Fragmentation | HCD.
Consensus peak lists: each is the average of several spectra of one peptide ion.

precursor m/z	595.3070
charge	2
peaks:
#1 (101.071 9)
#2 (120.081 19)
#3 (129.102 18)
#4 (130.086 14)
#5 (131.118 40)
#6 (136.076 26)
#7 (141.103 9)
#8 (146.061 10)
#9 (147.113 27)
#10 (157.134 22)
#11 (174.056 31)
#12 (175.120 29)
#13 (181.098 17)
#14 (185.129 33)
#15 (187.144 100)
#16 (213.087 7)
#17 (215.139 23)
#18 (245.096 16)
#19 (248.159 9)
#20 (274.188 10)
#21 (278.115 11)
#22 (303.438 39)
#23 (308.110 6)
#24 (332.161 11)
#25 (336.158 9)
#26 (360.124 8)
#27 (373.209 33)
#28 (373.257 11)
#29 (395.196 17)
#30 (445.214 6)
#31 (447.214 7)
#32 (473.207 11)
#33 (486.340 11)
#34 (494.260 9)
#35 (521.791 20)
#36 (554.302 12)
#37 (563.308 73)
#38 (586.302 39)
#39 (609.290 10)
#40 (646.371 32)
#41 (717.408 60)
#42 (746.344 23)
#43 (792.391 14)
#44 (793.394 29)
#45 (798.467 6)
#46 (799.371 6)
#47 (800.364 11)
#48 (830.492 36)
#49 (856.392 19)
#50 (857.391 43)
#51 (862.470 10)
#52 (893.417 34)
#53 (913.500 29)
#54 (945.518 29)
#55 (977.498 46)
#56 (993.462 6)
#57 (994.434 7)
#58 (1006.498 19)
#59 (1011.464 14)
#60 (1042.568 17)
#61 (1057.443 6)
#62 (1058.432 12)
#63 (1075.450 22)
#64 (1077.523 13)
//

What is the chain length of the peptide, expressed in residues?
10 residues in total.

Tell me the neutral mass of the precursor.
Taking the proton mass 1.00728 off the m/z and then multiplying by 2 gives 1188.599 Da.

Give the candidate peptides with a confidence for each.
* M[Oxidation]PDIAC[Carbamidomethyl]IVVR - 99%

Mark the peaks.
175.120,y1
181.098,b2-64
245.096,b2
274.188,y2
360.124,b3
373.257,y3
445.214,a4
473.207,b4
486.340,y4
521.791,y9^2
563.308,prec-64^2
586.302,prec-18^2
646.371,y5
717.408,y6
830.492,y7
945.518,y8
1042.568,y9

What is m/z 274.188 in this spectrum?
m/z 274.188 is identified as y2, representing the last 2 residues (VR), charge 1+.